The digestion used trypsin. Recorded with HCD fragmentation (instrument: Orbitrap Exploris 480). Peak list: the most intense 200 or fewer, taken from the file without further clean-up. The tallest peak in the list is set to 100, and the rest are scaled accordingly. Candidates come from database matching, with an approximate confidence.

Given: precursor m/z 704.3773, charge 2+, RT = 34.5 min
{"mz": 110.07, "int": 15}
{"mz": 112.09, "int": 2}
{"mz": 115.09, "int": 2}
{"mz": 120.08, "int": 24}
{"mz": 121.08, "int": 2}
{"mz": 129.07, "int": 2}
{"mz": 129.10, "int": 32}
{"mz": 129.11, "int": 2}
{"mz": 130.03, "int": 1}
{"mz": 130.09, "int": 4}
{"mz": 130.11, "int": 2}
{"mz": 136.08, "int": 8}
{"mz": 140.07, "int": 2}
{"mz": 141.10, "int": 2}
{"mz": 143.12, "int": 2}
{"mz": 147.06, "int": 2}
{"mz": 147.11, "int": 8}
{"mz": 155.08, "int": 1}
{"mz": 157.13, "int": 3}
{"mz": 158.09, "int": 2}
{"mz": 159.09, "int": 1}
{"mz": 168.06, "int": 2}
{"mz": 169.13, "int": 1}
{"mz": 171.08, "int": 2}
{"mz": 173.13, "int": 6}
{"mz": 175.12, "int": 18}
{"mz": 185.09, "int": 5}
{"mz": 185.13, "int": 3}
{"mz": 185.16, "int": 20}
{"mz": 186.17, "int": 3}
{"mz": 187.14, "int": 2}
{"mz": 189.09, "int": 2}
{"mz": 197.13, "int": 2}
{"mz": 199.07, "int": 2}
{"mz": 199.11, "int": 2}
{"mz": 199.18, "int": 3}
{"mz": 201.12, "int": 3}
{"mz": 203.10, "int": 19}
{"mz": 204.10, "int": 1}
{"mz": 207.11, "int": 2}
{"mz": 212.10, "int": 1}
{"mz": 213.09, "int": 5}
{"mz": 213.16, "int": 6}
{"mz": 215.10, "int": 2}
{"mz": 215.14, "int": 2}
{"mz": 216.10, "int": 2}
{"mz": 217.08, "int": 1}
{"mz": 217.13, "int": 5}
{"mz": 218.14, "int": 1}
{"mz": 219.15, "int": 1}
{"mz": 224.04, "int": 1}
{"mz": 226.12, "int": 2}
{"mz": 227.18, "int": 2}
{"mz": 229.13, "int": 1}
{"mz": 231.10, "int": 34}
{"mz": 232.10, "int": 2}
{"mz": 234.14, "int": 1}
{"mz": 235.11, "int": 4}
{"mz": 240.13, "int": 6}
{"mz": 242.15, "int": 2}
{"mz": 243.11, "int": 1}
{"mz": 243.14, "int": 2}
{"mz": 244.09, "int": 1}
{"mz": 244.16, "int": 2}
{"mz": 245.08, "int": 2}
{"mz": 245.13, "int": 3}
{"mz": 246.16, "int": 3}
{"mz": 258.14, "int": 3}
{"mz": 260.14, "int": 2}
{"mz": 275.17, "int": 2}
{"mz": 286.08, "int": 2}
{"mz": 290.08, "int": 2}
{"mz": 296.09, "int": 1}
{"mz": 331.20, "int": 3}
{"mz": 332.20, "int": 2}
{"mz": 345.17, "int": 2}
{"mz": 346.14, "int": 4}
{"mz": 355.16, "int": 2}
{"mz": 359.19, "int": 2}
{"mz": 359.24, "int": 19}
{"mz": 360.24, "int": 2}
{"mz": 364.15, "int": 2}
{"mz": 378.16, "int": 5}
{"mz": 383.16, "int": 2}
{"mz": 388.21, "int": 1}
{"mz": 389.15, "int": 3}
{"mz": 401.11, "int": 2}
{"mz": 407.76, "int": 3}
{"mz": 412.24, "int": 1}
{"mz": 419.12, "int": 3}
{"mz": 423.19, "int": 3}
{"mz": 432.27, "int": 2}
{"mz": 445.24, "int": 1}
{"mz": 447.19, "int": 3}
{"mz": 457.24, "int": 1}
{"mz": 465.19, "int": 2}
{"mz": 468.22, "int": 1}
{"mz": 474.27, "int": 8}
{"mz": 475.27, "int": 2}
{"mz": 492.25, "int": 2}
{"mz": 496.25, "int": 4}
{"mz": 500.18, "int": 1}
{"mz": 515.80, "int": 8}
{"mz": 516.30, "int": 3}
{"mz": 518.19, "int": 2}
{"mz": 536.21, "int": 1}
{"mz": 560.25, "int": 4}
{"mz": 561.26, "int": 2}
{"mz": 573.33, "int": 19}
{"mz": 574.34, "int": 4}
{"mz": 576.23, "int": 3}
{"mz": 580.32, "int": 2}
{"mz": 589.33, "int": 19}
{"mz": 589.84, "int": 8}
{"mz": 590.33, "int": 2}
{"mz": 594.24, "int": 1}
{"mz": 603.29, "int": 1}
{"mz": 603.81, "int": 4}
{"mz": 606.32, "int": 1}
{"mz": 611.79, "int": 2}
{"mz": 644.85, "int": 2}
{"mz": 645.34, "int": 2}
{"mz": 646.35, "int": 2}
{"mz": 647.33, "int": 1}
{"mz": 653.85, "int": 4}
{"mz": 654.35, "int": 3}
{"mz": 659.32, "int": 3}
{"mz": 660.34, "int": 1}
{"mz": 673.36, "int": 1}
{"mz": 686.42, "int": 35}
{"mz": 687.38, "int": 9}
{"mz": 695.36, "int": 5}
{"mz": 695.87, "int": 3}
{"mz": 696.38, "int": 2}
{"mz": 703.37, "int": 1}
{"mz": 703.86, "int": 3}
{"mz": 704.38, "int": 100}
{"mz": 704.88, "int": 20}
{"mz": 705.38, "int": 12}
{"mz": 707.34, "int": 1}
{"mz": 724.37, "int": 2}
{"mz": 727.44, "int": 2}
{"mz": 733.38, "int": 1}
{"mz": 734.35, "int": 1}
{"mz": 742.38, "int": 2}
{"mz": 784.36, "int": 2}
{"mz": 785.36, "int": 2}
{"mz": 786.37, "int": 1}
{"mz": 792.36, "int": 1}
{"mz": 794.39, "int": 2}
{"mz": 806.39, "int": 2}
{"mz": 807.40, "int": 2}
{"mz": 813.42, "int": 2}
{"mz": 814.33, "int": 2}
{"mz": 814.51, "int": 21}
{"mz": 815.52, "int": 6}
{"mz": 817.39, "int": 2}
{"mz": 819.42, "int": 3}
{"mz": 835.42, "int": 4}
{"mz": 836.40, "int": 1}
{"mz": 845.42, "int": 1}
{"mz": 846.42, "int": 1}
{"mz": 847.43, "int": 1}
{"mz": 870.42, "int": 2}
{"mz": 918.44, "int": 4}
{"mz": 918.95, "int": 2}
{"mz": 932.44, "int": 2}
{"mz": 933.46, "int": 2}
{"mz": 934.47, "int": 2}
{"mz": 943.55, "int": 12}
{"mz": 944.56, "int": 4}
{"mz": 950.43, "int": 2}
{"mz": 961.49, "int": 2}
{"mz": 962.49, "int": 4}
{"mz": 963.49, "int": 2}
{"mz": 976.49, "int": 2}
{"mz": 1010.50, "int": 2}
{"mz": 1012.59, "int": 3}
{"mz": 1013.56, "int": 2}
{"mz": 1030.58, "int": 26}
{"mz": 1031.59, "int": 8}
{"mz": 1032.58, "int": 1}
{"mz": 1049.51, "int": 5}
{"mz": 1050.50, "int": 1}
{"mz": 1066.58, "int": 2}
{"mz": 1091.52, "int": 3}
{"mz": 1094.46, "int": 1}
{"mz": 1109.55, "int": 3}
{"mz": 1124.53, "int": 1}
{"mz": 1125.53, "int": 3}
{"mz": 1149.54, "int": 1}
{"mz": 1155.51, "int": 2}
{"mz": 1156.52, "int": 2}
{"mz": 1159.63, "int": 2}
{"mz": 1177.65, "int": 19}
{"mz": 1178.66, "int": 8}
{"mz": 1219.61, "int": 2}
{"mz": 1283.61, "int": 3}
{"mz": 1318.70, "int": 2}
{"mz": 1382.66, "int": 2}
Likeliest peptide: TEFSEKIVDIAR (confidence 99%)
Modifications: none
Chemical formula: C62H102N16O21
Calculated monoisotopic mass: 1406.7405 Da
Precursor mass error: -0.4 ppm
Backbone bonds with an ion: 11 of 11
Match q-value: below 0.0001
Measured neutral mass: 1406.740 Da
Order taken from the database: none
Ions assigned:
175.12: y1
246.16: y2
359.24: y3
474.27: y4
573.33: y5
686.42: y6
814.51: y7
407.76: y7^2+
943.55: y8
1030.58: y9
515.80: y9^2+
1177.65: y10
589.33: y10^2+
653.85: y11^2+
231.10: b2
378.16: b3
465.19: b4
594.24: b5
835.42: b7
1049.51: b9
158.09: y1-NH3
229.13: y2-NH3
457.24: y4-NH3
1012.59: y9-H2O
1013.56: y9-NH3
580.32: y10-H2O^2+
644.85: y11-H2O^2+
645.34: y11-NH3^2+
213.09: b2-H2O
447.19: b4-H2O
576.23: b5-H2O
203.10: a2
695.36: precursor-H2O^2+
157.13: internal IA-CO
185.13: internal IA
185.16: internal IV-CO
189.09: internal SE-CO
199.07: internal SE-H2O
207.11: internal FS-CO
213.16: internal IV
215.10: internal VD
217.08: internal SE
235.11: internal FS
240.13: internal EK-H2O
258.14: internal EK
345.17: internal SEK
346.14: internal EFS-H2O
364.15: internal EFS
112.09: immonium R-NH3
120.08: immonium F
129.11: immonium R
121.08: immonium F isotope
186.17: internal IV-CO isotope
204.10: a2 isotope
232.10: b2 isotope
360.24: y3 isotope
475.27: y4 isotope
516.30: y9^2+ isotope
574.34: y5 isotope
589.84: y10^2+ isotope
654.35: y11^2+ isotope
695.87: precursor-H2O^2+ isotope
944.56: y8 isotope
1031.59: y9 isotope
1178.66: y10 isotope